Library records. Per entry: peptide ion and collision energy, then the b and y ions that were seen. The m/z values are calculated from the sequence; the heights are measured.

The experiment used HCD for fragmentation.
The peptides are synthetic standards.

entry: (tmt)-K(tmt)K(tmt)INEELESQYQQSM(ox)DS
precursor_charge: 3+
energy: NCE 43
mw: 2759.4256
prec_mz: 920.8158
moz: [106.050,221.077,294.218,368.112,455.144,472.847,529.389,586.410,587.428,650.931,715.453,771.995,836.516,880.032,944.061,1025.593,1057.770,1171.813,1300.856,1429.898,1672.025]
abundance: [0.020,0.050,0.020,0.110,0.060,0.140,0.090,0.220,0.160,0.360,1.000,0.400,0.600,0.310,0.200,0.040,0.020,0.020,0.030,0.020,0.020]
annotation: ["y(1)","y(2)","b(1)^2+","y(3)","y(4)","b(2)^2+","b(3)^2+","b(4)^2+","b(1)","b(5)^2+","b(6)^2+","b(7)^2+","b(8)^2+","b(9)^2+","b(10)^2+","b(11)^2+","b(3)","b(4)","b(5)","b(6)","b(8)"]

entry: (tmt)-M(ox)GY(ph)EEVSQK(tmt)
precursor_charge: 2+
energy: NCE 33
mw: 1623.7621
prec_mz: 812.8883
moz: [376.276,377.206,434.227,504.334,591.366,677.257,690.435,819.477,935.342,948.520,1034.410,1191.550,1248.571]
abundance: [1.000,0.520,0.110,0.470,0.890,0.070,0.420,0.240,0.150,0.130,0.140,0.050,0.370]
annotation: ["y(1)","b(1)","b(2)","y(2)","y(3)","b(3)","y(4)","y(5)","b(5)","y(6)","b(6)","y(7)","y(8)"]

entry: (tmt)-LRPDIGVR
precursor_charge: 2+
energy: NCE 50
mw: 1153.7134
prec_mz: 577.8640
moz: [175.119,274.187,331.209,343.254,356.221,441.274,444.293,499.355,559.320,596.408,656.373,711.435,824.519,881.541]
abundance: [1.000,0.050,0.080,0.290,0.310,0.020,0.690,0.060,0.030,0.030,0.100,0.190,0.020,0.020]
annotation: ["y(1)","y(2)","y(3)","b(1)","b(4)^2+","b(6)^2+","y(4)","b(2)","y(5)","b(3)","y(6)","b(4)","b(5)","b(6)"]

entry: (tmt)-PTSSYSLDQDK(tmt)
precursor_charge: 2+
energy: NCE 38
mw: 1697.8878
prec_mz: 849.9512
moz: [327.223,376.276,428.271,491.303,515.303,602.335,619.361,734.388,765.398,847.472,852.430,934.504,965.514,1080.541,1097.568,1184.600,1208.600,1271.632,1323.627,1372.679]
abundance: [0.020,1.000,0.180,0.120,0.140,0.270,0.380,0.110,0.110,0.060,0.130,0.090,0.050,0.230,0.060,0.040,0.030,0.040,0.090,0.020]
annotation: ["b(1)","y(1)","b(2)","y(2)","b(3)","b(4)","y(3)","y(4)","b(5)","y(5)","b(6)","y(6)","b(7)","b(8)","y(7)","y(8)","b(9)","y(9)","b(10)","y(10)"]

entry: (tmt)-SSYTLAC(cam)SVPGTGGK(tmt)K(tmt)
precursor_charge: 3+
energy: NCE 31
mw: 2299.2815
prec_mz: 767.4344
moz: [317.202,376.276,404.234,424.292,474.816,551.853,567.298,601.387,644.903,668.345,724.918,760.437,781.429,790.555,816.979,847.577,852.466,867.503,948.624,949.034,963.014,992.551,1005.646,1012.497,1099.529,1102.698,1198.598,1201.767,1288.799]
abundance: [0.035,0.088,0.035,0.035,0.018,1.000,0.053,0.053,0.070,0.140,0.053,0.088,0.211,0.018,0.035,0.053,0.228,0.053,0.053,0.035,0.035,0.035,0.088,0.088,0.211,0.895,0.193,0.018,0.018]
annotation: ["b(1)","y(1)","b(2)","y(4)^2+","y(5)^2+","y(7)^2+","b(3)","y(8)^2+","y(9)^2+","b(4)","y(10)^2+","y(11)^2+","b(5)","y(3)","y(12)^2+","y(4)","b(6)","y(13)^2+","y(5)","y(14)^2+","b(15)^2+","y(15)^2+","y(6)","b(7)","b(8)","y(7)","b(9)","y(8)","y(9)"]

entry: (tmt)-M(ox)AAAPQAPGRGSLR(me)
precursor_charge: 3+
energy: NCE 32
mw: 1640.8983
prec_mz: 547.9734
moz: [189.135,377.206,378.727,414.246,446.272,448.243,519.280,562.320,590.317,597.839,598.824,633.357,670.851,727.393,756.448,815.428,886.465]
abundance: [0.650,0.190,0.180,0.110,0.130,0.060,0.210,0.180,0.880,0.380,0.110,1.000,0.080,0.310,0.050,0.070,0.090]
annotation: ["y(1)","b(1)","y(7)^2+","y(8)^2+","y(4)","b(2)","b(3)","y(11)^2+","b(4)","y(12)^2+","b(10)^2+","y(13)^2+","b(12)^2+","b(13)^2+","y(7)","b(6)","b(7)"]

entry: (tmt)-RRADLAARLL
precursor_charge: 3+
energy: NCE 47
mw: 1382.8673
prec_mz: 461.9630
moz: [132.102,193.639,245.186,271.690,272.184,307.208,328.726,364.722,386.271,401.287,421.264,456.782,472.324,492.301,543.361,656.445,771.472,842.509,983.595]
abundance: [0.219,0.041,0.151,0.219,0.055,0.137,0.343,1.000,0.164,0.082,0.205,0.288,0.233,0.397,0.671,0.438,0.082,0.096,0.041]
annotation: ["y(1)","b(1)^2+","y(2)","b(2)^2+","y(5)^2+","b(3)^2+","y(6)^2+","b(4)^2+","b(1)","y(3)","b(5)^2+","b(6)^2+","y(4)","b(7)^2+","y(5)","y(6)","y(7)","y(8)","b(7)"]

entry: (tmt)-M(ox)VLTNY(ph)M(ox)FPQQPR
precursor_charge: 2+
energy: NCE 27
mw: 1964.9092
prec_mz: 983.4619
moz: [175.119,272.172,377.206,400.230,476.274,589.358,625.342,690.406,772.410,804.449,919.445,1276.518,1341.582,1377.566,1490.650,1566.693,1694.752]
abundance: [0.030,0.190,0.090,0.080,0.110,0.100,0.140,0.040,0.030,0.020,1.000,0.030,0.040,0.070,0.050,0.020,0.030]
annotation: ["y(1)","y(2)","b(1)","y(3)","b(2)","b(3)","y(5)","b(4)","y(6)","b(5)","y(7)","y(9)","b(8)","y(10)","y(11)","b(10)","b(11)"]

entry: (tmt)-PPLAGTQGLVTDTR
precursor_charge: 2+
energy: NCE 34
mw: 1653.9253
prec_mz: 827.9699
moz: [175.119,276.167,327.223,391.194,492.241,537.360,591.310,608.397,665.418,761.415,766.466,889.474,894.525,951.546,990.521,1047.543,1064.630,1118.580,1163.699,1231.664,1328.717,1379.773,1480.821]
abundance: [0.121,1.000,0.030,0.030,0.015,0.091,0.015,0.106,0.030,0.030,0.030,0.015,0.045,0.091,0.015,0.061,0.076,0.061,0.045,0.015,0.136,0.136,0.015]
annotation: ["y(1)","y(2)","b(1)","y(3)","y(4)","b(3)","y(5)","b(4)","b(5)","y(7)","b(6)","y(8)","b(7)","b(8)","y(9)","y(10)","b(9)","y(11)","b(10)","y(12)","y(13)","b(12)","b(13)"]